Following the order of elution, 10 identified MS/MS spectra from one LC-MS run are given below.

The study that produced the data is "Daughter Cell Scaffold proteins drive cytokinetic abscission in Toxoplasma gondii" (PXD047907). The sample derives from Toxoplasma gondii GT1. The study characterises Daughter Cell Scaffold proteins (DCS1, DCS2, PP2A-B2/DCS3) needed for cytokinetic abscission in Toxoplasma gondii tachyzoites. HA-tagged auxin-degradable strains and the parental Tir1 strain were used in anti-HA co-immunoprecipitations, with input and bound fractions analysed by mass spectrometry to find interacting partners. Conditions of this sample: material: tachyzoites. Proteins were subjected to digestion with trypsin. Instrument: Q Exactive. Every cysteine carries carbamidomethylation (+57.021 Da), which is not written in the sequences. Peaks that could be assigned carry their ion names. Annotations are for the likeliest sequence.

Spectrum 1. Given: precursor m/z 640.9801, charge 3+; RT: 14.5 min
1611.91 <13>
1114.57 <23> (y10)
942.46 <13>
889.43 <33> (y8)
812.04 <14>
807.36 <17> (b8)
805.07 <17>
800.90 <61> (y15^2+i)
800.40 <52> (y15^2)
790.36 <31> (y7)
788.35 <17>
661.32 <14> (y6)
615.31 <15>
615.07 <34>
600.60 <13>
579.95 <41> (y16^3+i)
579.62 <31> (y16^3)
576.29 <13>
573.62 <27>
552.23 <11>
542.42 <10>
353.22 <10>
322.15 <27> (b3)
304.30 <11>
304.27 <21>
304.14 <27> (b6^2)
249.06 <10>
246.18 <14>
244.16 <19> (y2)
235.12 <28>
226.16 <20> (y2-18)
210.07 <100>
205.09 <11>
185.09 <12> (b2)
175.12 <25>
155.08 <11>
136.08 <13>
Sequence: SPHPTSEAPKVENESSPK
Match probability: 90%
Runners-up: none
Modified residues: none | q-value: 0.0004 | Protein match: Uncharacterized protein (TGGT1_230940, S7V277) | Precursor neutral mass: 1919.918 Da | Order taken from the database: S1-P2, P4-S6, E7-A8, P9-K10, N13-S16, P17-K18

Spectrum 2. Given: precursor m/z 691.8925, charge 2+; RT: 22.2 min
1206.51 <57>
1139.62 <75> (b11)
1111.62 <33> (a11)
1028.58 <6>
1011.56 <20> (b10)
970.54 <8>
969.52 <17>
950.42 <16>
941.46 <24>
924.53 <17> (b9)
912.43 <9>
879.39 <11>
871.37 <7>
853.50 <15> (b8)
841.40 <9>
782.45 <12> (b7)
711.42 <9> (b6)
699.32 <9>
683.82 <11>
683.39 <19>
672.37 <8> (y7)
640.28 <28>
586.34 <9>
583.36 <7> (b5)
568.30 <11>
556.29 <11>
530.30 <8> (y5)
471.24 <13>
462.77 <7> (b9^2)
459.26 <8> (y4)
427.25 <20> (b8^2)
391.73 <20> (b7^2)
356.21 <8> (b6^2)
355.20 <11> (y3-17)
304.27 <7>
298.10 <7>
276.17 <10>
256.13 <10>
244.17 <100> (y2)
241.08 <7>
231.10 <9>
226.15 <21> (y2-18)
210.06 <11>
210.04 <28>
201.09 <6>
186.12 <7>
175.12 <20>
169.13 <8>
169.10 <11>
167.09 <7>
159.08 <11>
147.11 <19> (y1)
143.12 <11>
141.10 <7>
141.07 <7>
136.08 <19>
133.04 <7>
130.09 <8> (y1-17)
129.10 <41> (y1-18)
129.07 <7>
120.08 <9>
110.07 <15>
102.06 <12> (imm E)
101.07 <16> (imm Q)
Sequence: RLEALQAAASQPK
Match probability: 99%
Runners-up: none
Modified residues: none | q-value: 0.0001 | Protein match: Uncharacterized protein (TGGT1_270010, S7V4Y2) | Precursor neutral mass: 1381.770 Da | Order taken from the database: R1-L5

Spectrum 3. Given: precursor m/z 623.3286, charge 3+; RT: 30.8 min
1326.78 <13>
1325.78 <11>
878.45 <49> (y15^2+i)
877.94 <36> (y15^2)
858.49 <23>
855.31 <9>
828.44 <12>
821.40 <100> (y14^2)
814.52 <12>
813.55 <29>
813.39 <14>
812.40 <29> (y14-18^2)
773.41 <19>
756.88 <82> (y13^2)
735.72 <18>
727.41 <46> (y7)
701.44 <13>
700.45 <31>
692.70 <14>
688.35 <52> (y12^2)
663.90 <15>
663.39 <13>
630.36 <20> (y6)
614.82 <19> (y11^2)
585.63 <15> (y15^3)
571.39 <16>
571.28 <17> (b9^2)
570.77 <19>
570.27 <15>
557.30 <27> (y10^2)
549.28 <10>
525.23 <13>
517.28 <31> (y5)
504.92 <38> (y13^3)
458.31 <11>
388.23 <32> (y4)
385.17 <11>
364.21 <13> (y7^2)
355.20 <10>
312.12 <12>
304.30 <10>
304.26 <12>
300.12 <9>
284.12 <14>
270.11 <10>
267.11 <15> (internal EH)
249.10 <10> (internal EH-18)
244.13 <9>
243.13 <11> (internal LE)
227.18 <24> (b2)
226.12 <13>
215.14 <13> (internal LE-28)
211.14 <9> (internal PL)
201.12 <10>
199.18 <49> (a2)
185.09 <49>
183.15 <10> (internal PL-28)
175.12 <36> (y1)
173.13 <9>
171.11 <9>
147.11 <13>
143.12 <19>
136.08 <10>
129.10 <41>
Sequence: ILEHFDRETPLEAAAR
Match probability: 99%
Runners-up: none
Modified residues: none | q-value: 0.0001 | Protein match: Uncharacterized protein (TGGT1_244250, S7UEL7) | Precursor neutral mass: 1866.964 Da | Order taken from the database: R7-T9

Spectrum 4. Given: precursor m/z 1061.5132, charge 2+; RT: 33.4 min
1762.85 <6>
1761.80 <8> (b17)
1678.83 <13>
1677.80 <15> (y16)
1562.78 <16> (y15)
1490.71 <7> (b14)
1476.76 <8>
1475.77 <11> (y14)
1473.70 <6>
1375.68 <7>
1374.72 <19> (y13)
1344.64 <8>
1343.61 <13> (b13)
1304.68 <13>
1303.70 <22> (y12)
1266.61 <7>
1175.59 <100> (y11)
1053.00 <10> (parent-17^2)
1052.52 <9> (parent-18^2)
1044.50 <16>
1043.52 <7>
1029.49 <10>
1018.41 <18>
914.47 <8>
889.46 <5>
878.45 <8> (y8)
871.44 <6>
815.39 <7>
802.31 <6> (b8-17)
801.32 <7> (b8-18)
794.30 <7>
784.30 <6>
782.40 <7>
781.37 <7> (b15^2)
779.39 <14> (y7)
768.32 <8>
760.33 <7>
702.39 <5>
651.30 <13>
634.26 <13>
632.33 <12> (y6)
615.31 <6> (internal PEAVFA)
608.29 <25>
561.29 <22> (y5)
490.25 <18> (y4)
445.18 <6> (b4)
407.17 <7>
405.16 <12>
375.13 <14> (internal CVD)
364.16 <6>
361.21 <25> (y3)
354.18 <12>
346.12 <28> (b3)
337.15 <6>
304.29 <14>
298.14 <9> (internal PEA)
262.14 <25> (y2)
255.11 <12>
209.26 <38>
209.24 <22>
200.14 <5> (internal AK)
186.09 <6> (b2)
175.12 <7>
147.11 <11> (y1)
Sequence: ANCVDSTAKPEAVFAAEVDK
Match probability: 99%
Runners-up: none
Modified residues: only the fixed ones | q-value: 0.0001 | Protein match: rRNA 2'-O-methyltransferase fibrillarin (TGGT1_311430, S7UTZ7) | Precursor neutral mass: 2121.012 Da | Order taken from the database: A1-N2, P10-A12

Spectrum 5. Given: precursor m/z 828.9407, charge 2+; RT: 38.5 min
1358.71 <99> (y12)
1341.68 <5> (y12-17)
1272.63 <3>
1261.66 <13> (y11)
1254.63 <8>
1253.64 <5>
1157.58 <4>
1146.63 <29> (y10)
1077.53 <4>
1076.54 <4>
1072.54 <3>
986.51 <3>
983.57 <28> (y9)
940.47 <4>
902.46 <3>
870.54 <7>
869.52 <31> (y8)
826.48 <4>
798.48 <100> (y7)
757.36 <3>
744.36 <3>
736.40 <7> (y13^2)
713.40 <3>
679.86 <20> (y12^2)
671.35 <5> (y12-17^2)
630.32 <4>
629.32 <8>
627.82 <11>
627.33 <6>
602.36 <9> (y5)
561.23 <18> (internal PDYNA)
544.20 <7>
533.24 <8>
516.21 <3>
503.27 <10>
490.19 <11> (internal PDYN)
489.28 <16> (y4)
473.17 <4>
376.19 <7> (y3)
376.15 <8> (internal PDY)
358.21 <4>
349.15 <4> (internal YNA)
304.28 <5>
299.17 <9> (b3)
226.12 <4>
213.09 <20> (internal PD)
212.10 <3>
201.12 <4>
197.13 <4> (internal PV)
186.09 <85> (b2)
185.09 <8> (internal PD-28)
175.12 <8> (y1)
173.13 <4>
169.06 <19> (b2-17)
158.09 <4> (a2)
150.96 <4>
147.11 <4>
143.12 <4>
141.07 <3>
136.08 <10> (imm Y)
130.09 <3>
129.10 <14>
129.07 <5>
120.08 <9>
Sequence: GQIPDYNAPVILNSR
Match probability: 99%
Runners-up: none
Modified residues: none | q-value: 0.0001 | Protein match: Developmentally-regulated GTP-binding protein 1 (TGGT1_244310, A0A125YSF1) | Precursor neutral mass: 1655.867 Da | Order taken from the database: G1-Q2, P9-V10, N13-S14

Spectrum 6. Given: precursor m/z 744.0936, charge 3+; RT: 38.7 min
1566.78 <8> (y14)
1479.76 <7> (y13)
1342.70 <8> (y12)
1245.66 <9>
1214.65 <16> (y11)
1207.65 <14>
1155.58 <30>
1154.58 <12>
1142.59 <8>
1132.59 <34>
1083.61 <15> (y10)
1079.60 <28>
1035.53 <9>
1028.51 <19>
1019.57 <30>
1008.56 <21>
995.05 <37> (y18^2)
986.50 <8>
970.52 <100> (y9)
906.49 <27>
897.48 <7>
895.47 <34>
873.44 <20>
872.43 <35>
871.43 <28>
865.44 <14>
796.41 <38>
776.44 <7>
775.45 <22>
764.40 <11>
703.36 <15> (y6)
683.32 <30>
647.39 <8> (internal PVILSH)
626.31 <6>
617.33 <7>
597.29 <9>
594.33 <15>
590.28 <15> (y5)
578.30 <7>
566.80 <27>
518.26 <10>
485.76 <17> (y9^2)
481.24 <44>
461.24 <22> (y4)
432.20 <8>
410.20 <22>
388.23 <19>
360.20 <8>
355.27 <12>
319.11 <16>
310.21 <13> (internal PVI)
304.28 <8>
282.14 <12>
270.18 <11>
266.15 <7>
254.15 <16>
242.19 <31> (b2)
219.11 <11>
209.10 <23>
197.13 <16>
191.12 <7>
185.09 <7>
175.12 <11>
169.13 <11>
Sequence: LKPVILSHQMLPGLLEGQEK
Match probability: 99%
Runners-up: none
Modified residues: none | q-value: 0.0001 | Protein match: tyrosine--tRNA ligase (TGGT1_251880, S7V0F3) | Precursor neutral mass: 2229.259 Da | Order taken from the database: L1-K2, P3-L6, P12-L14, G17-K20

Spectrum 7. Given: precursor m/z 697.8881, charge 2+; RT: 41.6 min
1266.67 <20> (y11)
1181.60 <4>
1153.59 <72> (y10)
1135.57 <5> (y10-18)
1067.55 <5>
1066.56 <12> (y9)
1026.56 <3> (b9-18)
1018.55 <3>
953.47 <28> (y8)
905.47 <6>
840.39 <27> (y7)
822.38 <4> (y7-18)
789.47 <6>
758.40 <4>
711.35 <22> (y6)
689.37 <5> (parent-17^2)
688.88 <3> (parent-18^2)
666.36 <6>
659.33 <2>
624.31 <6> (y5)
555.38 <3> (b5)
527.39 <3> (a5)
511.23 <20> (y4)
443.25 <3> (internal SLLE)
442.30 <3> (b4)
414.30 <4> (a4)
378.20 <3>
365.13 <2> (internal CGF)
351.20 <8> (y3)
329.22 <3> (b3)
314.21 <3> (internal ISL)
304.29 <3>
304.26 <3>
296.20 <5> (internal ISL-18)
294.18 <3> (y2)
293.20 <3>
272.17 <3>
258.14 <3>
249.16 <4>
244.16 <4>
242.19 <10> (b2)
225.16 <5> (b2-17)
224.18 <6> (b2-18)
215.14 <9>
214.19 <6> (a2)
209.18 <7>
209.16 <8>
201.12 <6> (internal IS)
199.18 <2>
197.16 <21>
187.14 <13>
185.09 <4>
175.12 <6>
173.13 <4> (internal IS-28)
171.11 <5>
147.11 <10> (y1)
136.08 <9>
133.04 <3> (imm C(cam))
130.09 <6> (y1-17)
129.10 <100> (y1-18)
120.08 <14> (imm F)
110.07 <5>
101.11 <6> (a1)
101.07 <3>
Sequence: KISLLESLCGFK
Match probability: 99%
Runners-up: none
Modified residues: only the fixed ones | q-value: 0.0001 | Protein match: Putative DnaJ family chaperone (TGGT1_311240, S7UT35) | Precursor neutral mass: 1393.762 Da | Order taken from the database: none

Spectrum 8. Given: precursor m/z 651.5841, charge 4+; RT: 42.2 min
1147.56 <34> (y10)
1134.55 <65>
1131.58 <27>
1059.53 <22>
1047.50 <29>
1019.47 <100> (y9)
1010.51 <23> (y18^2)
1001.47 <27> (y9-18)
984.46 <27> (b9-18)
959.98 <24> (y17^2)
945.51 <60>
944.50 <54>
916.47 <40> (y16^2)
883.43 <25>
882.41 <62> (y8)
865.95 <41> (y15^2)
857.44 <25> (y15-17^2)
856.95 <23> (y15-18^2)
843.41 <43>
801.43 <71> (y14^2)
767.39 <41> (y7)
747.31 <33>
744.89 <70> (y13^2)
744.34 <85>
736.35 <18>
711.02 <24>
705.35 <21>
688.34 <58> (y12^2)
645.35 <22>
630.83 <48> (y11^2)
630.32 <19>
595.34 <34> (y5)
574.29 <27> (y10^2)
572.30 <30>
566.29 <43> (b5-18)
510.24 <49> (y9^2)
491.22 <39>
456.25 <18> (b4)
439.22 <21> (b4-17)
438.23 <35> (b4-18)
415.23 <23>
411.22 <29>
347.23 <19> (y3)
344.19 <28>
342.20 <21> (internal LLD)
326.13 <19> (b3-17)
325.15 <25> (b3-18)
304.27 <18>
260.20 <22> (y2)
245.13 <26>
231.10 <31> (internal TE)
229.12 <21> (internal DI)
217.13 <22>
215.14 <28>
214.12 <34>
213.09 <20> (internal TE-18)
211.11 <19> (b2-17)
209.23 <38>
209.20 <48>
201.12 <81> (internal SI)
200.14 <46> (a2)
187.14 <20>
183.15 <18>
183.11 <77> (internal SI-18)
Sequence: QVDIQTSTELLDLKHDGDTFSIK
Match probability: 99%
Runners-up: none
Modified residues: none | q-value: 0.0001 | Protein match: FAD Malate-dehydrogenase (MDH-FAD) (TGGT1_288500, S7VY67) | Precursor neutral mass: 2602.307 Da | Order taken from the database: Q1-I4, G17-D18, T19-F20, I22-K23

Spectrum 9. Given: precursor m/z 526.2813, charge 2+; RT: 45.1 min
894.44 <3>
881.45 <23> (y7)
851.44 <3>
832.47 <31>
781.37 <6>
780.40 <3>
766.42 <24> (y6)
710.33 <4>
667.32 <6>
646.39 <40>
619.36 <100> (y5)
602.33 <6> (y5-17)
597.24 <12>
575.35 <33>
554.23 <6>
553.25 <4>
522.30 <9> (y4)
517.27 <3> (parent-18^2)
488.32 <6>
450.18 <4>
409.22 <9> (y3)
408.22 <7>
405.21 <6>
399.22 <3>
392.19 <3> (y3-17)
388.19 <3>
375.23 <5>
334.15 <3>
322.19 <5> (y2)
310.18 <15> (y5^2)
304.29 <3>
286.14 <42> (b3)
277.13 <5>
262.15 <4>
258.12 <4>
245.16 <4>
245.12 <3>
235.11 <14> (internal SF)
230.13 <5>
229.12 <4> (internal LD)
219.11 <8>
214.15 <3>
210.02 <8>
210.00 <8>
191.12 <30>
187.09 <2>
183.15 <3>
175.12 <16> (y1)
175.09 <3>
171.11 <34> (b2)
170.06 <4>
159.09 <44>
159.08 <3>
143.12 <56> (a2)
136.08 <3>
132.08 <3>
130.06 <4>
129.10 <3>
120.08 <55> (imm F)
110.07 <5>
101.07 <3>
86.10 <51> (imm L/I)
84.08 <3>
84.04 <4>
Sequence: GLDFPLSFR
Match probability: 99%
Runners-up: none
Modified residues: none | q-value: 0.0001 | Protein match: Inhibitor of cysteine protease 2 (TGGT1_272660, A0A125YVP4) | Precursor neutral mass: 1050.548 Da | Order taken from the database: G1-L2
Another precursor seems to contribute: AFWASLLSR (2+), giving 219.11: b2, 262.15: y2, 375.23: y3, 488.32: y4, 575.35: y5, 646.39: y6, 832.47: y7

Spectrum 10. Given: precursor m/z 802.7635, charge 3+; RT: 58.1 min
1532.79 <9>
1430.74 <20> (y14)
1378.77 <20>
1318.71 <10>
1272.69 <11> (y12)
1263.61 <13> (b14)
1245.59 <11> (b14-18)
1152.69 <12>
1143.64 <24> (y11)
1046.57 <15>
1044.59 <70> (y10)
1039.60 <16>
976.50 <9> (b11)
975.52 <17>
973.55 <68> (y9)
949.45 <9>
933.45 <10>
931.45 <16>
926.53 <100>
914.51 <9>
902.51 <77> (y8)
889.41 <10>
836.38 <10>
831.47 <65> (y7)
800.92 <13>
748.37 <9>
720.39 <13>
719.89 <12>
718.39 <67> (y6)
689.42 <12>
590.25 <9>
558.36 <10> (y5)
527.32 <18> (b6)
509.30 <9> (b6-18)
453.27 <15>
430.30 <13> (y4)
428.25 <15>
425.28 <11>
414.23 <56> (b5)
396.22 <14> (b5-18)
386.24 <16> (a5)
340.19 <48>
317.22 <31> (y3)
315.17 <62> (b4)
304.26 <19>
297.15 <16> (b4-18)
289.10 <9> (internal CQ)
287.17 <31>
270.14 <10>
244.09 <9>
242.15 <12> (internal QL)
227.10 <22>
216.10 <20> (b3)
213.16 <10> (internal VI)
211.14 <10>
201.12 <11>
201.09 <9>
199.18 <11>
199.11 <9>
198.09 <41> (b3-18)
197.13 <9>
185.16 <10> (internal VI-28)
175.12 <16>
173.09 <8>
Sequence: GSAVVIGSGFTGTEVAAALCQLGLK
Match probability: 99%
Runners-up: none
Modified residues: only the fixed ones | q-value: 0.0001 | Protein match: monodehydroascorbate reductase (NADH) (TGGT1_255890, S7WFC7) | Precursor neutral mass: 2405.269 Da | Order taken from the database: G1-A3, G7-T11, G12-T13, G23-K25